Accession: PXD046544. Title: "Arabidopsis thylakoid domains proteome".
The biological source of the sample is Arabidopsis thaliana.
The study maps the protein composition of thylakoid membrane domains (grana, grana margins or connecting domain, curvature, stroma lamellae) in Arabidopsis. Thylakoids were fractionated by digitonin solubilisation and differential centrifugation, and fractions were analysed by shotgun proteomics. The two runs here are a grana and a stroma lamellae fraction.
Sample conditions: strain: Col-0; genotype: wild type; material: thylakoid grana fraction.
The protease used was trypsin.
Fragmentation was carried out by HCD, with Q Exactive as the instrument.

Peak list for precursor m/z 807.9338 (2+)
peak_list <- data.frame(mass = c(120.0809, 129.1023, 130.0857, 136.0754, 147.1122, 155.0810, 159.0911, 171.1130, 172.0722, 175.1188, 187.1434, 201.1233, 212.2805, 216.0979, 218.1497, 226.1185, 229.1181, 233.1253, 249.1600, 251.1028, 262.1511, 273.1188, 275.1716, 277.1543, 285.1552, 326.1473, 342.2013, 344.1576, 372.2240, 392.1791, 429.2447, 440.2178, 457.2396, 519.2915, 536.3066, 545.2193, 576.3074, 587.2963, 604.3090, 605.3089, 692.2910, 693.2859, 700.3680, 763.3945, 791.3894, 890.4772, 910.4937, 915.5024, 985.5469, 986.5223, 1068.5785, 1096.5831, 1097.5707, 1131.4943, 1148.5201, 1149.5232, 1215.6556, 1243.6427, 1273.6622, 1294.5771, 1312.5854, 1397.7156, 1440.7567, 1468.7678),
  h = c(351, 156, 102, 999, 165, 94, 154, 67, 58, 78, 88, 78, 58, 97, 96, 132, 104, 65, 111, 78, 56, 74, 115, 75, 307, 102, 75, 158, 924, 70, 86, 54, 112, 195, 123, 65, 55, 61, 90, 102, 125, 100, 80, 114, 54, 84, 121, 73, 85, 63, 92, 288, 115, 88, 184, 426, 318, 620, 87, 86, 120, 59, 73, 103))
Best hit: [+27.9949]-TVISDRPLWFPGAK (80%); T[+27.9949]VISDRPLWFPGAK (10%)
These differ only in where the modification sits.
Neutral mass: 1613.853 Da
Peak assignments for the first candidate: imm. F = 120.0809 | y1-18 = 129.1023 | y1-17 = 130.0857 | y1 = 147.1122 | internal PG = 155.0810 | imm. W = 159.0911 | a2 = 201.1233 | y2 = 218.1497 | internal PGA = 226.1185 | b2 = 229.1181 | y3 = 275.1716 | b3 = 342.2013 | y4 = 372.2240 | y5 = 519.2915 | y9(2+) = 536.3066 | b6 = 700.3680 | b8 = 910.4937 | y8 = 915.5024 | a9 = 1068.5785 | b9 = 1096.5831 | a10 = 1215.6556 | b10 = 1243.6427 | y11 = 1273.6622 | b12 = 1397.7156 | a13 = 1440.7567 | b13 = 1468.7678